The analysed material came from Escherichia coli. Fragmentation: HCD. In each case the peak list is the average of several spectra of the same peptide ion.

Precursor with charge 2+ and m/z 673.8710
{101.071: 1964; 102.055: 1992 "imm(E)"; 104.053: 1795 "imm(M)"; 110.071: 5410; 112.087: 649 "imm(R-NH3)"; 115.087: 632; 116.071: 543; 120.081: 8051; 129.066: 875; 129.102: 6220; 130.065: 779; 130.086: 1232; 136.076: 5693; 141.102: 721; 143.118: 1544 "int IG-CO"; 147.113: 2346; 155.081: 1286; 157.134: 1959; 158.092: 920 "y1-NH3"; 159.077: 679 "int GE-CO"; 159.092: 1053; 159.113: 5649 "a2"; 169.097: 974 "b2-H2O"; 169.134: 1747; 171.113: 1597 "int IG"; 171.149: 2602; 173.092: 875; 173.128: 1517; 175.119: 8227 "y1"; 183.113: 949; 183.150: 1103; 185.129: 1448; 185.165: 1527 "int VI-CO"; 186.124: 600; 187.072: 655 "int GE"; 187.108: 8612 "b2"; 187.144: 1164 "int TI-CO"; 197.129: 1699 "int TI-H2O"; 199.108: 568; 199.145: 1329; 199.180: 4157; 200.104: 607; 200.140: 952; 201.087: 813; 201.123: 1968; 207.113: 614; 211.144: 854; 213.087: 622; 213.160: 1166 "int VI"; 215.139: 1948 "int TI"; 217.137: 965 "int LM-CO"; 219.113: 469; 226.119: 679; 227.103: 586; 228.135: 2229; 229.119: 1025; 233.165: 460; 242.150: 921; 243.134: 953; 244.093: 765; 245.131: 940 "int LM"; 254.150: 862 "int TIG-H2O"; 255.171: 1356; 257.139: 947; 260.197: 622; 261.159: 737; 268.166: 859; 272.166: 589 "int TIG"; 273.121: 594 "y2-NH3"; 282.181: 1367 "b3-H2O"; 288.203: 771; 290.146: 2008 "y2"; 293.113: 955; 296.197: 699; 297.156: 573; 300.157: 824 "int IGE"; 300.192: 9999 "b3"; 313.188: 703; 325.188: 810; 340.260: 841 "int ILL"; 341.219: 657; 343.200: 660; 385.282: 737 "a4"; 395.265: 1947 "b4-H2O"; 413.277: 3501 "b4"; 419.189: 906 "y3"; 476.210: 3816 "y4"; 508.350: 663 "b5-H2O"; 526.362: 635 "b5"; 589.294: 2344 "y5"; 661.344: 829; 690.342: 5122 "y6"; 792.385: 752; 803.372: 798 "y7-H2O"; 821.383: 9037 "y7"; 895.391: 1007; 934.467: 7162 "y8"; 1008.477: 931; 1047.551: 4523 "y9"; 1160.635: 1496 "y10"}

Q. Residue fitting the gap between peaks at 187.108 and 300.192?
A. Spacing 113.084 -> leucine or isoleucine (L/I), residue mass 113.084.

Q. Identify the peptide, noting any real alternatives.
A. SVILLMTIGEDR
Match confidence: 99%